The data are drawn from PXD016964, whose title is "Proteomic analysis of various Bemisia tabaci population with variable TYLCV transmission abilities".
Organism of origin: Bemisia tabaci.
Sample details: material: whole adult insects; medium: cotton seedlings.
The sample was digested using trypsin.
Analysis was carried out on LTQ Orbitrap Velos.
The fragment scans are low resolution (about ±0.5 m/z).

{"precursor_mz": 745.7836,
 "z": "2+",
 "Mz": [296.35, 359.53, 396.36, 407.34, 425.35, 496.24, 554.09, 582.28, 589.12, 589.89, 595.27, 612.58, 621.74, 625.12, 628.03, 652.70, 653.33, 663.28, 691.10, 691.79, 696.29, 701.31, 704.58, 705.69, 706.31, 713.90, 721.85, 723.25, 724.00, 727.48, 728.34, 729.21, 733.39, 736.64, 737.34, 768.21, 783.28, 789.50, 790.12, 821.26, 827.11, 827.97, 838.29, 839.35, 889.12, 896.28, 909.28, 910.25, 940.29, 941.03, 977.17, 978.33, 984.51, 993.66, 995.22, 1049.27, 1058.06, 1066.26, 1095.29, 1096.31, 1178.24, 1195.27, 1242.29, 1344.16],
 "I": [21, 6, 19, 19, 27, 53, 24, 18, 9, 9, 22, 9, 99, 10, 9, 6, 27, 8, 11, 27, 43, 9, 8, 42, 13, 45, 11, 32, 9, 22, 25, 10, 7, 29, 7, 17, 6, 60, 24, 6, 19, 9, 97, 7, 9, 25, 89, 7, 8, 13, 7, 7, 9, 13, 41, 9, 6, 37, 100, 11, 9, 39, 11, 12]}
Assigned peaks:
425.35: y3
496.24: y4
595.27: y5
723.25: y6
838.29: y7
909.28: y8
1095.29: y9
1242.29: y10
621.74: y10^2
696.29: y11^2
582.28: b4
653.33: b5
768.21: b6
896.28: b7
995.22: b8
1066.26: b9
1195.27: b10
706.31: y6-NH3
821.26: y7-NH3
977.17: b8-H2O
1049.27: b9-NH3
1178.24: b10-NH3
554.09: a4
625.12: a5
736.64: parent-H2O^2
839.35: y7 isotope
910.25: y8 isotope
1096.31: y9 isotope
Proposed peptide: VC(mmts)M(ox)WADQVAEC(mmts)K (prob. 99%)
PTMs: methylthio (MMTS) blocking on C2, oxidation on M3 and methylthio (MMTS) blocking on C11 | Elemental formula: C60H95N15O19S5 | Precursor error: -0.4 ppm | Matched intensity: 63% | Backbone bonds with an ion: 10 of 11 | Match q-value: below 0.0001 | Species: Bemisia tabaci | Observed mass: 1489.553 Da